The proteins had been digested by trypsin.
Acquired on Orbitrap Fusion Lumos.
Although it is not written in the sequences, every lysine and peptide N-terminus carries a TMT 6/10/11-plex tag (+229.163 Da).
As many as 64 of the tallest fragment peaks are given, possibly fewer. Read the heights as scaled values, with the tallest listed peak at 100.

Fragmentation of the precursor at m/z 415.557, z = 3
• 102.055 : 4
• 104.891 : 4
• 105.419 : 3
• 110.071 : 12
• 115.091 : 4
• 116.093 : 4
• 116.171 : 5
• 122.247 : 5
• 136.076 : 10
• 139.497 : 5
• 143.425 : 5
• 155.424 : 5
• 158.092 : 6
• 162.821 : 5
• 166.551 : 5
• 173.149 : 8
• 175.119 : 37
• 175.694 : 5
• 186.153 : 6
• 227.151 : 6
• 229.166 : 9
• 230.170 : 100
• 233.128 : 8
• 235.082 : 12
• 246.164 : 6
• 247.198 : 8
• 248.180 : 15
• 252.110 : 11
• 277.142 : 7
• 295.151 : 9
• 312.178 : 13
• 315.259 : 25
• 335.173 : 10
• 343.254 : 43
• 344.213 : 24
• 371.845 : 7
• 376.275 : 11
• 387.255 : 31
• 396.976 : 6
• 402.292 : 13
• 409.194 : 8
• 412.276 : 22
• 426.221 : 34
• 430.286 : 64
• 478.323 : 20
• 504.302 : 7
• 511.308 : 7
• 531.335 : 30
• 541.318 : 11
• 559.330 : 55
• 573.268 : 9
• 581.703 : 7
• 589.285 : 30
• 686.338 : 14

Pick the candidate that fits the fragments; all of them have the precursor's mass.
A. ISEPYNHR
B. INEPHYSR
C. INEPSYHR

Candidate A. Counting the matched b and y ions gives 8 for A, 2 for B and 3 for C.

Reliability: near certain, 99%
Fragment matches: imm(E) at 102.055 | imm(H) at 110.071 | imm(Y) at 136.076 | y_1-NH3 at 158.092 | y_1 at 175.119 | whole tag at 230.170 | internal-NH at 252.110 | y_2 at 312.178 | a_1 at 315.259 | b_1 at 343.254 | a_2 at 402.292 | y_3-NH3 at 409.194 | b_2-H2O at 412.276 | y_3 at 426.221 | b_2 at 430.286 | a_3 at 531.335 | b_3-H2O at 541.318 | b_3 at 559.330 | y_4 at 589.285 | y_5 at 686.338